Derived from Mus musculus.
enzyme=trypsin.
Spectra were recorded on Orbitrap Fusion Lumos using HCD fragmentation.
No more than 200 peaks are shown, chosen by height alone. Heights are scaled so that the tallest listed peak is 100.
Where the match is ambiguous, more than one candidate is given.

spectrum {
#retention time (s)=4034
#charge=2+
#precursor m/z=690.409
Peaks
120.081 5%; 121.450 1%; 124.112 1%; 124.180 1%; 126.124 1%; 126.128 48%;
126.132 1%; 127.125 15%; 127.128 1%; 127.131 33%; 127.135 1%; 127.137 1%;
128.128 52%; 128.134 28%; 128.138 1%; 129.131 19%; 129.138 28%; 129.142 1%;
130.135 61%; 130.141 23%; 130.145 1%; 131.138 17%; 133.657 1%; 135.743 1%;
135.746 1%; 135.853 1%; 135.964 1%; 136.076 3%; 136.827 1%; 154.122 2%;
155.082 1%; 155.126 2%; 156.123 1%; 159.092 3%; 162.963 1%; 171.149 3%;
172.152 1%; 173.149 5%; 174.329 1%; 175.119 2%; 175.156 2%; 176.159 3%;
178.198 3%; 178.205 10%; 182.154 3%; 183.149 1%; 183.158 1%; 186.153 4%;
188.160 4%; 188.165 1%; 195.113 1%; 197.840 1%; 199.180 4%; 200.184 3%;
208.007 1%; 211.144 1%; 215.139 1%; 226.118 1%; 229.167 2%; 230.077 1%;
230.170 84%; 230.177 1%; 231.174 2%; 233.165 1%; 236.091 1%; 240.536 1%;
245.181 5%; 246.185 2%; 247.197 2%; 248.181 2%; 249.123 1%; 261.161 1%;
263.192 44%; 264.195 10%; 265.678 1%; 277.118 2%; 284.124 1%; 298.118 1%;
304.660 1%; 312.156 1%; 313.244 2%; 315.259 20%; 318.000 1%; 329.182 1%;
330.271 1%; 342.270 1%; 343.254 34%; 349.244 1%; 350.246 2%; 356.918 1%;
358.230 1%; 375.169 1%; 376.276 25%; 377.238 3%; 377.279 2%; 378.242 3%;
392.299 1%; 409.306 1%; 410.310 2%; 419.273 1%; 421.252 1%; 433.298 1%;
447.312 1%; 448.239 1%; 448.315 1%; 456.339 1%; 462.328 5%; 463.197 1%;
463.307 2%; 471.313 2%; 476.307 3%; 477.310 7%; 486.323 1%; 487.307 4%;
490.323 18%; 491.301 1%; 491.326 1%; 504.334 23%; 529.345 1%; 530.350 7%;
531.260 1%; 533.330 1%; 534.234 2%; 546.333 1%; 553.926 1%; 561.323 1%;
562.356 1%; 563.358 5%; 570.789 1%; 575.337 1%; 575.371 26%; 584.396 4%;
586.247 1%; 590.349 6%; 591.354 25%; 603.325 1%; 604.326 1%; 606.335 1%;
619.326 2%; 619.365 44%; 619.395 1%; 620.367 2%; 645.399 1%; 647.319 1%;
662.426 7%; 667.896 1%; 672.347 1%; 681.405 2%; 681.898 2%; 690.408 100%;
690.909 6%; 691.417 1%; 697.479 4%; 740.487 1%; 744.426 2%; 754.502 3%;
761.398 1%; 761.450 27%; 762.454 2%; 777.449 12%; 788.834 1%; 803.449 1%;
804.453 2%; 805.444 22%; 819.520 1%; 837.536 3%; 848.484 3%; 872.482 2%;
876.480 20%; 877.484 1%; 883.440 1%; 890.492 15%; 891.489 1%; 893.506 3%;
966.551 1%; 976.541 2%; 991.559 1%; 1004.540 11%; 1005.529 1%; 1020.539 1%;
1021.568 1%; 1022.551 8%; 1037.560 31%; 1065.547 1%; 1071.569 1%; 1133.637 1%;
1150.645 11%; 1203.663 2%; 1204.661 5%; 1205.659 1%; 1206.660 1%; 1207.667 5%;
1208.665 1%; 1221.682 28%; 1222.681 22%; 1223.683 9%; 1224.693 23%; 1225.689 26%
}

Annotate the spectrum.
376.276  y(1) +K(tmt)
504.334  y(2) +Q
575.371  y(3) +A
761.450  y(4) +W
890.492  y(5) +E
1037.560  y(6) +F
343.254  b(1) +(tmt)-L
490.323  b(2) +F
619.365  b(3) +E
805.444  b(4) +W
876.480  b(5) +A
1004.540  b(6) +Q
486.323  y(2)-H2O
487.307  y(2)-NH3
744.426  y(4)-NH3
872.482  y(5)-H2O
1020.539  y(6)-NH3
315.259  a(1)
462.328  a(2)
777.449  a(4)
848.484  a(5)
976.541  a(6)
681.405  p-H2O++
690.408  p++
249.123  int FE-CO
277.118  int FE
463.197  int FEW
534.234  int FEWA
120.081  Imm-F
159.092  Imm-W
230.170  intact tag
126.124  reporter ion
126.128  reporter ion
126.132  reporter ion
127.125  reporter ion
127.128  reporter ion
127.131  reporter ion
127.135  reporter ion
127.137  reporter ion
128.128  reporter ion
128.134  reporter ion
128.138  reporter ion
129.131  reporter ion
129.138  reporter ion
129.142  reporter ion
130.135  reporter ion
130.141  reporter ion
130.145  reporter ion
131.138  reporter ion
231.174  intact tag iso1
377.279  y(1) iso1
491.326  b(2) iso1
620.367  b(3) iso1
690.909  p++ iso1
762.454  y(4) iso1
877.484  b(5) iso1
891.489  y(5) iso1

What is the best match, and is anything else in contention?
(tmt)-LFEWAQK(tmt)
Assignment confidence: 99%
Runners-up: n/a

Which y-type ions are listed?
y1, y2, y3, y4, y5 and y6.

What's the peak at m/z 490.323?
m/z 490.323: b(2), the first 2 residues (LF), charge 1+.